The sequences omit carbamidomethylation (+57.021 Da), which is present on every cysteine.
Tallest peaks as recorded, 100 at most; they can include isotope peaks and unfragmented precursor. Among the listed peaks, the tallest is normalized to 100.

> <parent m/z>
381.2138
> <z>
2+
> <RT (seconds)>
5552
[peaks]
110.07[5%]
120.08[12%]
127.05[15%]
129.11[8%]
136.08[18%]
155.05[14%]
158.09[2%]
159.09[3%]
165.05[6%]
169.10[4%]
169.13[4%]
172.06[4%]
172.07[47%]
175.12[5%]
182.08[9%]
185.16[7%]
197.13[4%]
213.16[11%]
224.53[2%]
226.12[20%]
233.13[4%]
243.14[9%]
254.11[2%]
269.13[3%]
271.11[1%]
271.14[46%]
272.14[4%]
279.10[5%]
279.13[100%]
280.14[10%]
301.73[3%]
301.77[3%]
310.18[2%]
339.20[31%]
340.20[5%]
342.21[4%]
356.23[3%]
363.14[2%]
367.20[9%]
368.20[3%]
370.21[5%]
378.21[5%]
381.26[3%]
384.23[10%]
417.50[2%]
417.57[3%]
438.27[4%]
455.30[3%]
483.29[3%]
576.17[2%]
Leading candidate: GNVIVPY
Probability: 95%
Runners-up: none in contention
Molecular formula: C36H56N8O10
Monoisotopic mass: 760.4119 Da
Precursor mass error: +1.5 ppm
Share of listed intensity explained: 65%
Precursor neutral mass: 760.413 Da
Fragment annotation: 182.08 y1, 279.13 y2, 378.21 y3, 172.07 b2, 271.14 b3, 384.23 b4, 483.29 b5, 155.05 b2-NH3, 254.11 b3-NH3, 367.20 b4-NH3, 243.14 a3, 356.23 a4, 455.30 a5, 169.13 internal VP-CO, 185.16 internal VI-CO, 197.13 internal VP, 213.16 internal VI, 136.08 Y immonium, 272.14 b3 isotope, 280.14 y2 isotope

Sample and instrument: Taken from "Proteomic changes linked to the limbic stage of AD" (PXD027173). The sample originates from Homo sapiens. Conditions of this sample: material: brain tissue, entorhinal cortex; clinical group: Alzheimer's disease (Braak stage III-IV); extract: NAS-d3 chemical acetylation, unenriched peptides (global proteome and acetylome). Proteins were cut into peptides with trypsin. Acquisition details: instrument Q Exactive HF, fragmentation HCD.